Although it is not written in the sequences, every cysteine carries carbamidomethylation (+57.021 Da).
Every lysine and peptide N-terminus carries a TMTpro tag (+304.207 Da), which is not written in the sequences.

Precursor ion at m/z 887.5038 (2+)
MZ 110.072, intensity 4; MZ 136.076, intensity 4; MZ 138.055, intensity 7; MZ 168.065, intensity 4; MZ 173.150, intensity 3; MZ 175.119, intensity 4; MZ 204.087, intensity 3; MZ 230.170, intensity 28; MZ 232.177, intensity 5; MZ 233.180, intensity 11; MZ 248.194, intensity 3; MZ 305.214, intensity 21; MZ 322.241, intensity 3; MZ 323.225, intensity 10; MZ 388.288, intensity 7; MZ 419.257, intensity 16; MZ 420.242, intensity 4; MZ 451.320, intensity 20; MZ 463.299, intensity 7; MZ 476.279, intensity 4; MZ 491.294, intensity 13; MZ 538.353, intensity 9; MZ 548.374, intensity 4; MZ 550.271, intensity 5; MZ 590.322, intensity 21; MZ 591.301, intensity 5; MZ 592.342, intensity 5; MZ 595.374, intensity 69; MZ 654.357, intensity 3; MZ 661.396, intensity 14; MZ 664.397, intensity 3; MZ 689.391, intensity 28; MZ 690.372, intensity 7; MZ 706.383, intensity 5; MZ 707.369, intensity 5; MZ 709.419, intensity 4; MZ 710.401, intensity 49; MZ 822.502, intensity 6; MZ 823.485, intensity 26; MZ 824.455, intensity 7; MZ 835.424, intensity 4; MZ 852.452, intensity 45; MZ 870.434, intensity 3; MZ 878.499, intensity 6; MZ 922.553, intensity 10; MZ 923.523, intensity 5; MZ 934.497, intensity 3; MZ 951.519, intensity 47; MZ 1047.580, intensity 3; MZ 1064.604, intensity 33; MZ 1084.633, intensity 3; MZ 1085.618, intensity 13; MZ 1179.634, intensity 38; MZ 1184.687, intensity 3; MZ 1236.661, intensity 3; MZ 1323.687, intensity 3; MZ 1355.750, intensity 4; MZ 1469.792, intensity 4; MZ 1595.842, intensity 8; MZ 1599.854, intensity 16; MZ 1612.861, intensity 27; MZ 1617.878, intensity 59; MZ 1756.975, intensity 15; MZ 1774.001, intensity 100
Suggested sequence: NGNVYVLN[Deamidated]GSK, firm
Mods: deamidation on N8 | Formula: C66[13C]14H130N16[15N]4O24 | Precursor mass error: +0.7 ppm | Matched intensity: 67% | Bond coverage: 10 of 10 | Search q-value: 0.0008 | From protein: Isobutyryl-CoA dehydrogenase, mitochondrial (ACAD8, A0A9F2NC77) | Neutral mass: 1772.993 Da
Annotation:
MZ 110.072, intensity 4, id ?; MZ 136.076, intensity 4, id imm(Y); MZ 138.055, intensity 7, id ?; MZ 168.065, intensity 4, id ?; MZ 173.150, intensity 3, id ?; MZ 175.119, intensity 4, id ?; MZ 204.087, intensity 3, id ?; MZ 230.170, intensity 28, id ?; MZ 232.177, intensity 5, id ?; MZ 233.180, intensity 11, id ?; MZ 248.194, intensity 3, id ?; MZ 305.214, intensity 21, id intact tag; MZ 322.241, intensity 3, id ?; MZ 323.225, intensity 10, id ?; MZ 388.288, intensity 7, id ?; MZ 419.257, intensity 16, id b1; MZ 420.242, intensity 4, id ?; MZ 451.320, intensity 20, id y1; MZ 463.299, intensity 7, id ?; MZ 476.279, intensity 4, id b2; MZ 491.294, intensity 13, id ?; MZ 538.353, intensity 9, id y2; MZ 548.374, intensity 4, id ?; MZ 550.271, intensity 5, id ?; MZ 590.322, intensity 21, id b3; MZ 591.301, intensity 5, id ?; MZ 592.342, intensity 5, id ?; MZ 595.374, intensity 69, id y3; MZ 654.357, intensity 3, id ?; MZ 661.396, intensity 14, id a4; MZ 664.397, intensity 3, id ?; MZ 689.391, intensity 28, id b4; MZ 690.372, intensity 7, id ?; MZ 706.383, intensity 5, id ?; MZ 707.369, intensity 5, id ?; MZ 709.419, intensity 4, id ?; MZ 710.401, intensity 49, id y4; MZ 822.502, intensity 6, id ?; MZ 823.485, intensity 26, id y5; MZ 824.455, intensity 7, id a5; MZ 835.424, intensity 4, id b5-NH3; MZ 852.452, intensity 45, id b5; MZ 870.434, intensity 3, id ?; MZ 878.499, intensity 6, id prec-H2O 2+; MZ 922.553, intensity 10, id y6; MZ 923.523, intensity 5, id a6; MZ 934.497, intensity 3, id b6-NH3; MZ 951.519, intensity 47, id b6; MZ 1047.580, intensity 3, id b7-NH3; MZ 1064.604, intensity 33, id b7; MZ 1084.633, intensity 3, id ?; MZ 1085.618, intensity 13, id y7; MZ 1179.634, intensity 38, id b8; MZ 1184.687, intensity 3, id y8; MZ 1236.661, intensity 3, id b9; MZ 1323.687, intensity 3, id b10; MZ 1355.750, intensity 4, id y10; MZ 1469.792, intensity 4, id ?; MZ 1595.842, intensity 8, id ?; MZ 1599.854, intensity 16, id ?; MZ 1612.861, intensity 27, id ?; MZ 1617.878, intensity 59, id ?; MZ 1756.975, intensity 15, id ?; MZ 1774.001, intensity 100, id prec

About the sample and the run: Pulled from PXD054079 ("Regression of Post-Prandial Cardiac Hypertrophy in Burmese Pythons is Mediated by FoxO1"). Source organism: Python bivittatus. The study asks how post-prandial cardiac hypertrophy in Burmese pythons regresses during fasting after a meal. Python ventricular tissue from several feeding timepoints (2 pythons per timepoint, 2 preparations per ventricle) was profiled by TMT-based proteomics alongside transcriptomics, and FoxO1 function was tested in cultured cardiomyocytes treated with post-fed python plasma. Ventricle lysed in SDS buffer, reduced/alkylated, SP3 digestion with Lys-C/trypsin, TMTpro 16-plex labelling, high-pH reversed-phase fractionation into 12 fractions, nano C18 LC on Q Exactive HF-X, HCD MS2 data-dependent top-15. Experimental condition: material: heart ventricle tissue; mixed: pooled feeding timepoints (TMT multiplex). Protease: trypsin. Spectrometer: Q Exactive HF-X. Peaks come from MaxQuant's processed lists, in which most multiply charged fragments are given as 1+.